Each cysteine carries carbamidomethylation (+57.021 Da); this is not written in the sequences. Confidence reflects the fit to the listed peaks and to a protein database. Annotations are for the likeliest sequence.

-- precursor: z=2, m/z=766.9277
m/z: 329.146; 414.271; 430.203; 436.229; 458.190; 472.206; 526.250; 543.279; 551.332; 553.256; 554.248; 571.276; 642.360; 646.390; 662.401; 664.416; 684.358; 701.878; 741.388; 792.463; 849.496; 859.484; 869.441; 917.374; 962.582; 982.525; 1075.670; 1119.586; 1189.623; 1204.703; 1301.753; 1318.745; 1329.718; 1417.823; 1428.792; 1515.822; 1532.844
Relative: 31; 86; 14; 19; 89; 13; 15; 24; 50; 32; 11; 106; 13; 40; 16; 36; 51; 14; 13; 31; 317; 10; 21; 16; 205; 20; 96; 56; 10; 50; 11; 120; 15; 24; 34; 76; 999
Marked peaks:
| m/z | ion |
|---|---|
| 414.271 | y4 |
| 551.332 | y5 +H |
| 664.416 | y6 +L |
| 849.496 | y8 +GQ |
| 962.582 | y9 +I |
| 1075.670 | y10 +L |
| 1204.703 | y11 +E |
| 1318.745 | y12 +N |
| 1417.823 | y13 +V |
| 329.146 | b3 +DVN |
| 458.190 | b4 +E |
| 571.276 | b5 +L |
| 684.358 | b6 +I |
| 741.388 | b7 +G |
| 869.441 | b8 +Q |
| 982.525 | b9 +L |
| 1119.586 | b10 +H |
| 1329.718 | b12 +PL |
| 553.256 | b5-H2O |
| 554.248 | b5-NH3 |
| 543.279 | a5 |
| 1532.844 | parent |
| 436.229 | int GQLH |
Call: DVNELIGQLHPLGK
Estimated confidence: 0.99
Molecular formula: C68H113N19O21
Mass error: +3.3 ppm
Precursor neutral mass: 1531.841 Da
Order not shown by the fragments: P11-L12, G13-K14

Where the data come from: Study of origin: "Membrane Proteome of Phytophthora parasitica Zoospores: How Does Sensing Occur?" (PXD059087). Material from Phytophthora nicotianae was analysed. Experimental condition: material: zoospore flagella membrane fraction; time: zoospore stage; medium: V8 liquid medium, then 2% water agar for 7 days, zoospores released in water; extract: membrane-enriched (Mem-PER), SDS-PAGE gel band in-gel tryptic digest. The peptides result from digestion with trypsin. Note that the instrument was timsTOF Pro.